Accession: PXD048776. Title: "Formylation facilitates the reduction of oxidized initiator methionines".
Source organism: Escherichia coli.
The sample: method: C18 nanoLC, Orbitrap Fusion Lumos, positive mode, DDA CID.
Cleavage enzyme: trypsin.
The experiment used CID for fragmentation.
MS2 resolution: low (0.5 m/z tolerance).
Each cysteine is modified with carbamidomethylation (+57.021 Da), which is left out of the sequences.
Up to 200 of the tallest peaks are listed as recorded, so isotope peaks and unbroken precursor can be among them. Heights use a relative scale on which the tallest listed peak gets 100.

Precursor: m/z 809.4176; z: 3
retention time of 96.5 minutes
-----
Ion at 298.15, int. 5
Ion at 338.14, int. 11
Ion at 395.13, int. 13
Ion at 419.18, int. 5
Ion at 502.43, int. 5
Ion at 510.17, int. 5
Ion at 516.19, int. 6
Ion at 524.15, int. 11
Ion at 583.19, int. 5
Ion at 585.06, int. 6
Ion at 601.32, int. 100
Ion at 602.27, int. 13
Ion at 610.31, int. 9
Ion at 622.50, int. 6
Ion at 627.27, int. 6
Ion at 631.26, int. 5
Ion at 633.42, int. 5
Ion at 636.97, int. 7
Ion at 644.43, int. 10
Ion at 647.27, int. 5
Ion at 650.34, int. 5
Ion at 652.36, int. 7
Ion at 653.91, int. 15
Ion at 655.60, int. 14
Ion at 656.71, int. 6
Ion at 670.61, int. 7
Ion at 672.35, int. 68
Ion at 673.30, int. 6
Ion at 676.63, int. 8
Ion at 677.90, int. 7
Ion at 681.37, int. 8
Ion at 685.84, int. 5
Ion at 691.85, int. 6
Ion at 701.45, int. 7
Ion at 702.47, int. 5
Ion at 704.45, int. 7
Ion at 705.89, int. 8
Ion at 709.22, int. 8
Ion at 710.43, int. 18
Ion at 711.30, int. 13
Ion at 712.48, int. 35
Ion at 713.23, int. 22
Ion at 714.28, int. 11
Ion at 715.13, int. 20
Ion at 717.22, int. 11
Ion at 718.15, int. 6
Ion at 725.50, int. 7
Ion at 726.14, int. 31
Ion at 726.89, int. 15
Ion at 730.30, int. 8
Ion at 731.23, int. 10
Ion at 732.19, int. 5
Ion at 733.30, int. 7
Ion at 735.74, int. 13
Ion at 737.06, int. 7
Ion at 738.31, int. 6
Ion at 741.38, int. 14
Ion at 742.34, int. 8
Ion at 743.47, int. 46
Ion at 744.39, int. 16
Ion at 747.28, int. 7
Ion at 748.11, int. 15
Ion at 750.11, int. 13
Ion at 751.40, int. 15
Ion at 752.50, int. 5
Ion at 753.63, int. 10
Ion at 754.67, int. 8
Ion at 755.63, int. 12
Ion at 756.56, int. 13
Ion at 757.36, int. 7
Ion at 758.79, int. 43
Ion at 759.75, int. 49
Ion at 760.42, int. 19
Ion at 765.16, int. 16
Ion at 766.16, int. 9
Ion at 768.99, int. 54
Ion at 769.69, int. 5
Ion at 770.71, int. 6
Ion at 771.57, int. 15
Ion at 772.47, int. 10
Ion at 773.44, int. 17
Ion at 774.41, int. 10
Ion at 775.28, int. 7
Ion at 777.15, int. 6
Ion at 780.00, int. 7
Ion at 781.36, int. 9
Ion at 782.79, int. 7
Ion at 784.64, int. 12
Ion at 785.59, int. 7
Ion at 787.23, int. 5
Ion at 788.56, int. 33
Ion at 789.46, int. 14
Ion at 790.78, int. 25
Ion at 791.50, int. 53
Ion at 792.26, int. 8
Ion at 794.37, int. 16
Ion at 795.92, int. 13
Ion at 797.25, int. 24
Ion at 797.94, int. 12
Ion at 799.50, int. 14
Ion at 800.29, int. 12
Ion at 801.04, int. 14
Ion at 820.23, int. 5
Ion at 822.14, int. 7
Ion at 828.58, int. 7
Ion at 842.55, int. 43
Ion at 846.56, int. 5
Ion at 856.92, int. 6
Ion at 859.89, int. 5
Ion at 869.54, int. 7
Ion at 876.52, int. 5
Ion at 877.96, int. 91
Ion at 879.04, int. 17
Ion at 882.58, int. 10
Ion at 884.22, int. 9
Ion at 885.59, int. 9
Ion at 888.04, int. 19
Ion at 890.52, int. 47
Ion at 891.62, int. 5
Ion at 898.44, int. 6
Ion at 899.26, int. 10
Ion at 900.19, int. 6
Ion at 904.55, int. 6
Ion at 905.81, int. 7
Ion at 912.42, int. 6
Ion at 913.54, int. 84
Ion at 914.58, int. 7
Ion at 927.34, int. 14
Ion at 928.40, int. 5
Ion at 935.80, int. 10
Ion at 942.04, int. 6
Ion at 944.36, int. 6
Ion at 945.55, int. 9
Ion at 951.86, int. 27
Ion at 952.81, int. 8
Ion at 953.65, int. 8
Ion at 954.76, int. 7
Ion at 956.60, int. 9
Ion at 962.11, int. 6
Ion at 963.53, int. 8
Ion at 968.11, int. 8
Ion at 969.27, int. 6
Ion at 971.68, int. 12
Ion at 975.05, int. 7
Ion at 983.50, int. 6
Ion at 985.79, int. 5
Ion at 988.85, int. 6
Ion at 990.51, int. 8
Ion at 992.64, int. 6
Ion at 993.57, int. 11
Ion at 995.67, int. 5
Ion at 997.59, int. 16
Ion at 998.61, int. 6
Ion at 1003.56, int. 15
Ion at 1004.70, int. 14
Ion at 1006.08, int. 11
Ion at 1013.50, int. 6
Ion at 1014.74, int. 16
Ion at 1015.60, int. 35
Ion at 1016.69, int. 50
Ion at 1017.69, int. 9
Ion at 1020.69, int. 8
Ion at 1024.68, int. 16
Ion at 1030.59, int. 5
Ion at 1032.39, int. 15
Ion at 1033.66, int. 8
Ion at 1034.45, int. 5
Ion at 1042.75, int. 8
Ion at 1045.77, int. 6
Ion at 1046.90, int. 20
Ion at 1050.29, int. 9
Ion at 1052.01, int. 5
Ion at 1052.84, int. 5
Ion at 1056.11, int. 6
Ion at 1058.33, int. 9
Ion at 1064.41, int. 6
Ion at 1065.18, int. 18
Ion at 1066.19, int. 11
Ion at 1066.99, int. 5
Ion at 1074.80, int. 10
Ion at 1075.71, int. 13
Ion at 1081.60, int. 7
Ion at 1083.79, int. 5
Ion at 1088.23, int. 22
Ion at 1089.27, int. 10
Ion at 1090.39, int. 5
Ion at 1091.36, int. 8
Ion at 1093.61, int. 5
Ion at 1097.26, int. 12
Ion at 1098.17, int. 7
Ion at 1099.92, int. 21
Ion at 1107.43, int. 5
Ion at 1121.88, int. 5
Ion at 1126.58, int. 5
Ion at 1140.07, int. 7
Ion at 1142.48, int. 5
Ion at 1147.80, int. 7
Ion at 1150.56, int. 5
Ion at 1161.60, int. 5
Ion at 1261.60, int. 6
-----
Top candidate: [Gln->pyro-Glu]-QALVEQM[Oxidation]QPGSAALIFAAPEVTR
Confidence: confident
PTMs: cyclisation to pyroglutamate on the N-terminus and oxidation on M7; Elemental formula: C107H172N28O34S; Calculated mass: 2425.2311 Da; Bond coverage: 11 of 22; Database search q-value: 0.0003; Organism: Escherichia coli; Measured neutral mass: 2425.231 Da; Order not shown by the fragments: Q1-V4, P9-G10, S11-L14, P19-R23
What each peak is: b4 (395.13), b5 (524.15), y5 (601.32), y5 13C (602.27), b6 (652.36), y6 (672.35), b14++ (712.48), y7 (743.47), y7 13C (744.39), b15++ (768.99), b7-H2O (781.36), b7 (799.50), b16++ (842.55), b17++ (877.96), y17++ (888.04), y8 (890.52), y8 13C (891.62), b18++ (913.54), b8 (927.34), b8 13C (928.40), y9 (1003.56), y19++ (1016.69), b10 (1081.60)